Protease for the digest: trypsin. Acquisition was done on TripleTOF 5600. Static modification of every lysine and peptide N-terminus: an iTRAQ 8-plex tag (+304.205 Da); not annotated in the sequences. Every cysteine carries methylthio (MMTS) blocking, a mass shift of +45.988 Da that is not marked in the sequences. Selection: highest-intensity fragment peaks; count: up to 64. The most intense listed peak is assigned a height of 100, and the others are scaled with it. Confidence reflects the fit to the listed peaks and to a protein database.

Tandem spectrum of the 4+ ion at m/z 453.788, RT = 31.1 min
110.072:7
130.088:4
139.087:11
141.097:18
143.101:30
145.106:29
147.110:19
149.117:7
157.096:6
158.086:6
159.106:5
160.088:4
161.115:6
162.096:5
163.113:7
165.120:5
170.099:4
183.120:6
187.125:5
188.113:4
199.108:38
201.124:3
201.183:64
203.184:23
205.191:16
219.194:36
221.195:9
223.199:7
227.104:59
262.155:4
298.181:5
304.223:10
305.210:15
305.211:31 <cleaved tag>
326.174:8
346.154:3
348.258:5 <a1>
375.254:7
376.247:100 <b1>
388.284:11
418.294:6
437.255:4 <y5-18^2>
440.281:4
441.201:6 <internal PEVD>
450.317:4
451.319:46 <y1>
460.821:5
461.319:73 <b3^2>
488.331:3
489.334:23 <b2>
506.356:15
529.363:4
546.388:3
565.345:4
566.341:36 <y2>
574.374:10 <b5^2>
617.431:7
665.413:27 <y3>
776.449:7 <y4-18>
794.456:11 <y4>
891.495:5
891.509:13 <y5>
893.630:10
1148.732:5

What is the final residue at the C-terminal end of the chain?
Lysine (K).

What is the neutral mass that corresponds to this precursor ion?
Computed: 1811.123 Da. Method: (m/z − 1.00728) × 4.

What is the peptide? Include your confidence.
ALKPEVDK
Chance of being right: 99%

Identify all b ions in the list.
b1, b2, b3 and b5.

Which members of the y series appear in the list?
y1, y2, y3, y4 and y5.

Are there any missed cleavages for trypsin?
It has none.

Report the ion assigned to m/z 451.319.
The ion y1 accounts for m/z 451.319: the last residue (K), charge 1+.